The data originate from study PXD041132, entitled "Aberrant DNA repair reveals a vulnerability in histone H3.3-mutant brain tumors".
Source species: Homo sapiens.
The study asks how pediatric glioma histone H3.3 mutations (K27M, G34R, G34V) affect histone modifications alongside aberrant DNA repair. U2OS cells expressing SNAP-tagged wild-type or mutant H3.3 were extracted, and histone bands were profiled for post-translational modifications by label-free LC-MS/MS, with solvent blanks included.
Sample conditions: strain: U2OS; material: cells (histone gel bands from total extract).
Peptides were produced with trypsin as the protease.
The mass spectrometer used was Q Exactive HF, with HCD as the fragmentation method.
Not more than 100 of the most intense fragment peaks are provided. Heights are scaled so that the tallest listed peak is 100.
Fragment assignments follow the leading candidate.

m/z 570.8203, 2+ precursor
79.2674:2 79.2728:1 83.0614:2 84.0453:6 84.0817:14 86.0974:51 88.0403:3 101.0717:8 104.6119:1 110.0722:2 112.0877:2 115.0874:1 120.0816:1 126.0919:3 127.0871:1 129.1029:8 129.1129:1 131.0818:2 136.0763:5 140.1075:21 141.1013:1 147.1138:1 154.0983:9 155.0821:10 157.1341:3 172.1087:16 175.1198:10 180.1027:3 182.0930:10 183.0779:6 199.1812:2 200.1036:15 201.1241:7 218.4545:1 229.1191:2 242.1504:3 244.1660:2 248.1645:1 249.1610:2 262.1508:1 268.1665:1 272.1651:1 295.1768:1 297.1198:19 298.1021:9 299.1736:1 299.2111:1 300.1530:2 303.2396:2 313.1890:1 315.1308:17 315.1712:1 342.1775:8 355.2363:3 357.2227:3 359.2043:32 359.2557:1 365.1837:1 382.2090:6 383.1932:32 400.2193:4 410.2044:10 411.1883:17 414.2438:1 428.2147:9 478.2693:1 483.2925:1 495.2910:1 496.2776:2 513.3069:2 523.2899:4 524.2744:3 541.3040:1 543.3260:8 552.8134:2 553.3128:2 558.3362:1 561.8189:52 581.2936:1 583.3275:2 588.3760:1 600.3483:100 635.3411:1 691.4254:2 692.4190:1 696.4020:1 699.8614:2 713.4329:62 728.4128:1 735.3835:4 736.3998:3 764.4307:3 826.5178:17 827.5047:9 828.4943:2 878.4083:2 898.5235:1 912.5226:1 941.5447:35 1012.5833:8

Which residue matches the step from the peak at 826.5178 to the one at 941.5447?
The gap amounts to 115.0269; the matching residue is aspartate (D) at residue mass 115.0269.

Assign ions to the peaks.
175.12 y1; 262.15 y2; 359.20 y3; 543.33 y4; 600.35 y5; 713.43 y6; 357.22 y6^2; 826.52 y7; 941.54 y8; 1012.58 y9; 200.10 b2; 315.13 b3; 428.21 b4; 541.30 b5; 342.18 y3-NH3; 583.33 y5-NH3; 696.40 y6-NH3; 182.09 b2-H2O; 183.08 b2-NH3; 297.12 b3-H2O; 298.10 b3-NH3; 410.20 b4-H2O; 411.19 b4-NH3; 523.29 b5-H2O; 524.27 b5-NH3; 581.29 b6-NH3; 764.43 b7-H2O; 101.07 a1; 172.11 a2; 400.22 a4; 513.31 a5; 561.82 parent-H2O^2; 201.12 DI-CO internal; 229.12 DI internal; 242.15 GK[Propionyl] internal; 355.24 IGK[Propionyl] internal; 84.05 imm Q-NH3; 86.10 imm L/I; 88.04 imm D; 112.09 imm R-NH3; 129.11 imm R

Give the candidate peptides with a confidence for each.
QADIIGK[Propionyl]PSR (high, 90%)

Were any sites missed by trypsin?
No missed cleavages.